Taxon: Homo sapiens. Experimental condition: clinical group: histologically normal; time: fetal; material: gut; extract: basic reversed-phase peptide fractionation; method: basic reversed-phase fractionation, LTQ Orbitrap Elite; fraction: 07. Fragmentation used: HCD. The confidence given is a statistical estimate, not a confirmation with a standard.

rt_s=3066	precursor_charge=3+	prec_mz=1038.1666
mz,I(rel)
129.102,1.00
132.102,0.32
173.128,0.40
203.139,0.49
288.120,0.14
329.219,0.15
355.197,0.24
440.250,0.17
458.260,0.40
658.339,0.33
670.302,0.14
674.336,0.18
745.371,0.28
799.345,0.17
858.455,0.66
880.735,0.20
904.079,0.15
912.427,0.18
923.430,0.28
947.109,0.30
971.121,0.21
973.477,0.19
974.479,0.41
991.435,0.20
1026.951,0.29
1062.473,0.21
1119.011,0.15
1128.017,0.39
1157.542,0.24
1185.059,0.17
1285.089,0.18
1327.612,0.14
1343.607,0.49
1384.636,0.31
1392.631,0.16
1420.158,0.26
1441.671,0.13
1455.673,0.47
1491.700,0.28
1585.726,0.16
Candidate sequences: {"SLKESEALPEKEGEELGEGERPEEDAAAL": 0.90}
Mods: none; Molecular formula: C130H210N34O54; Intensity explained: 55%; Cleavages seen: 12 of 28; Species: Homo sapiens; Precursor neutral mass: 3111.478 Da; Residues the ladder does not order: S1-K3, S5-E6, P9-E14, E15-L16, G17-E18, G19-D25
Explained peaks: y1 (132.102), a2 (173.128), y2 (203.139), internal SEA (288.120), b3 (329.219), internal PEK (355.197), b4-H2O (440.250), b4 (458.260), internal PEKEGE (670.302), b6 (674.336), b7 (745.371), b8 (858.455), y21-H2O++ (1119.011), y21++ (1128.017), y11 (1157.542), y13 (1343.607), b25++ (1384.636), y26++ (1392.631), b26++ (1420.158), b27++ (1455.673), y15 (1585.726)